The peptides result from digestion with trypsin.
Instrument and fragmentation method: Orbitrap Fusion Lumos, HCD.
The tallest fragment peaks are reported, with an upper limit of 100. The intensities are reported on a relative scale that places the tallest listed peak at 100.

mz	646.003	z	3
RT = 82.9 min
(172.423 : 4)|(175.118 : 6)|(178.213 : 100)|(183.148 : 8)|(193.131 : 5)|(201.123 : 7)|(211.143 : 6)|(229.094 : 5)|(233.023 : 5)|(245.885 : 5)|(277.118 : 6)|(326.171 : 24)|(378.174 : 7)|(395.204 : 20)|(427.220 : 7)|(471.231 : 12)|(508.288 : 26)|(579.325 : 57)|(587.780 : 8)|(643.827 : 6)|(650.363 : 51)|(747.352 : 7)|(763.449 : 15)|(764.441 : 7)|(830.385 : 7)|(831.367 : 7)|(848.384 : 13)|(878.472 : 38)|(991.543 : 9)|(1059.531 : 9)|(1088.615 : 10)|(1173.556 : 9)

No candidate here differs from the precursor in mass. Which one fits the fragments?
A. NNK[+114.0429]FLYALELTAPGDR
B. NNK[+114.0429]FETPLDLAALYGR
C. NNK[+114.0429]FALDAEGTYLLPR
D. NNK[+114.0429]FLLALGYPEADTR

Answer: B, NNK[+114.0429]FETPLDLAALYGR.

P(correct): 0.99
Assigned peaks:
ion	m/z
y1+	175.118
PL-CO internal	183.148
PL internal	211.143
b2+	229.094
FE internal	277.118
PLD internal	326.171
y3-NH3+	378.174
y3+	395.204
TPLD internal	427.220
b3+	471.231
y4+	508.288
y5+	579.325
b10++	643.827
y6+	650.363
b5+	747.352
y7+	763.449
b6-H2O+	830.385
b6-NH3+	831.367
b6+	848.384
y8+	878.472
y9+	991.543
y10+	1088.615
b9+	1173.556